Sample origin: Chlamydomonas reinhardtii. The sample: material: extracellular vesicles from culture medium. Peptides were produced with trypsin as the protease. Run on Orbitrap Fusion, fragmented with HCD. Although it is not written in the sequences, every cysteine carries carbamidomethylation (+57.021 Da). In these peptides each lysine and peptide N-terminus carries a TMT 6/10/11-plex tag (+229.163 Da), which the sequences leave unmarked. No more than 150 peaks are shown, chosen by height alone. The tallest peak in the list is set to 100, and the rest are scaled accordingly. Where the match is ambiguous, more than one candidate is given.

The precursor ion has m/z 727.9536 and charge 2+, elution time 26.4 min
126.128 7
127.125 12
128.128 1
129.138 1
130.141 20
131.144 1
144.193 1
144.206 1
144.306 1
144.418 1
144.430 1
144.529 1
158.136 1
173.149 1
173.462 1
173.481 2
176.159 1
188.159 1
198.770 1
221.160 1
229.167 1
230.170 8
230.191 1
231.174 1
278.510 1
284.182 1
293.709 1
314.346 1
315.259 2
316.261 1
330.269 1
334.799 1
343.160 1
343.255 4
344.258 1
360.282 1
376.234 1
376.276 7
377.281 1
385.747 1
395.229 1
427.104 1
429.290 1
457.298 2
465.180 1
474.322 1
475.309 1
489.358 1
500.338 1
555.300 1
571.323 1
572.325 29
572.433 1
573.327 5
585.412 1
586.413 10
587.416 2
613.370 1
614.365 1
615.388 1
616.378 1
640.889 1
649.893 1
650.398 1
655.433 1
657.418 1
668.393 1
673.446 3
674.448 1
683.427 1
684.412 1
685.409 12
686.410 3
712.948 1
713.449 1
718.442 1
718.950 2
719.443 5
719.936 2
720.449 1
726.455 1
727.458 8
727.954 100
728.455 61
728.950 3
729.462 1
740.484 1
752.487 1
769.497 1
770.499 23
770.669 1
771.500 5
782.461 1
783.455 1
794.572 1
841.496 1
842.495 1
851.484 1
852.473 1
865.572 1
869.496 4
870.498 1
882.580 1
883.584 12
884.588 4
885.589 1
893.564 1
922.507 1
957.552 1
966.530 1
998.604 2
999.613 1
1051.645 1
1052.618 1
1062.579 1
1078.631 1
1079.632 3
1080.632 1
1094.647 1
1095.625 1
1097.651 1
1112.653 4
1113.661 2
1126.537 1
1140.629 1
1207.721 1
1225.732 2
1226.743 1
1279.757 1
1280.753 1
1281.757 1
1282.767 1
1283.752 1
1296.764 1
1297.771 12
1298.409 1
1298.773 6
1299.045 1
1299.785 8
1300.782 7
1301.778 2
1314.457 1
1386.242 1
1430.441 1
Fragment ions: y1 (376.276) | y2 (489.358) | y3 (586.413) | y4 (673.446) | y5 (770.499) | y6 (883.584) | y7 (998.604) | y8 (1112.653) | b1 (343.255) | b2 (457.298) | b3 (572.325) | b4 (685.409) | b5 (782.461) | b6 (869.496) | b8 (1079.632) | y4-18 (655.433) | y5-18 (752.487) | y6-18 (865.572) | y8-18 (1094.647) | y8-17 (1095.625) | b3-17 (555.300) | b6-18 (851.484) | b6-17 (852.473) | a1 (315.259) | a4 (657.418) | a6 (841.496) | parent-18(2+) (718.950) | parent-17(2+) (719.443) | parent(2+) (727.954) | internal NDL (343.160) | internal LPSP (395.229) | whole tag (230.170) | reporter (126.128) | reporter (127.125) | reporter (128.128) | reporter (129.138) | reporter (130.141) | reporter (131.144) | whole tag M+1 (231.174) | a1 M+1 (316.261) | b1 M+1 (344.258) | y1 M+1 (377.281) | b3 M+1 (573.327) | y3 M+1 (587.416) | y4 M+1 (674.448) | b4 M+1 (686.410) | parent(2+) M+1 (728.455) | parent(2+) M+2 (728.950) | y5 M+1 (771.500) | a6 M+1 (842.495) | b6 M+1 (870.498) | y6 M+1 (884.588) | y6 M+2 (885.589) | y7 M+1 (999.613) | b8 M+1 (1080.632) | y8 M+1 (1113.661)
Top candidate: LNDLPSPIK
Posterior probability: 99%
Mods: only the fixed ones; Formula: C61[13C]8H117N13[15N]2O18; Mass error: +1.1 ppm; Share of listed intensity explained: 82%; Source protein: Hydroxyproline-rich cell wall protein (CHLRE_16g693500v5, A0A2K3CSG2); Residues: 154-162; Observed mass: 1453.893 Da